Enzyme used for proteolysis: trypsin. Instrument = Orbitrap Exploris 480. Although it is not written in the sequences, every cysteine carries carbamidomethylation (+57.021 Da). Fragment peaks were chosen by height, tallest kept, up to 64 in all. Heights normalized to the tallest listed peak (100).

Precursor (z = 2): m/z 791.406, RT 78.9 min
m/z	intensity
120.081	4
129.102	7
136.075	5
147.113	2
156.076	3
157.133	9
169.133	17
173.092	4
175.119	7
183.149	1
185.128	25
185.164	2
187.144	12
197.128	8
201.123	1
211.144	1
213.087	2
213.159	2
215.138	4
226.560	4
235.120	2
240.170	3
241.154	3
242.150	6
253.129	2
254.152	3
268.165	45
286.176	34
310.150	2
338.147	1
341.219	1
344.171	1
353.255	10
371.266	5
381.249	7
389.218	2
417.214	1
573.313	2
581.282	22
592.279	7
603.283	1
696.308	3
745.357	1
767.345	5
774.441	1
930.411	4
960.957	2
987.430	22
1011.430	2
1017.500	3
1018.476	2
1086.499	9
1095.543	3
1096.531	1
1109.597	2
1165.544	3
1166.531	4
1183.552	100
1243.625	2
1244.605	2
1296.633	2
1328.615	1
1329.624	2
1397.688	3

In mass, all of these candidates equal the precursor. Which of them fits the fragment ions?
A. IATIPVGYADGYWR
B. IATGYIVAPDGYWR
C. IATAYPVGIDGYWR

The peptide is IATIPVGYADGYWR (A). Matches among the b and y ions: 13 for A, 7 for B and 7 for C.

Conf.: almost certain
Marked peaks: y10 1183.552 | b3-18 268.165 | b3 286.176 | b2 185.128 | y8 987.430 | y4 581.282 | int. PV-28 169.133 | int. TI-28 187.144 | a2 157.133 | y9 1086.499 | int. PV 197.128 | y1 175.119 | y10^2 592.279 | b4-18 381.249 | y6 767.345 | imm. Y 136.075 | y10-17 1166.531 | y7 930.411 | int. TI 215.138 | int. AT 173.092 | y12 1397.688 | int. PVG 254.152 | y10-18 1165.544 | y5 696.308 | y11 1296.633 | int. IP 211.144 | y2-17 344.171 | int. PVGY 417.214 | int. IP-28 183.149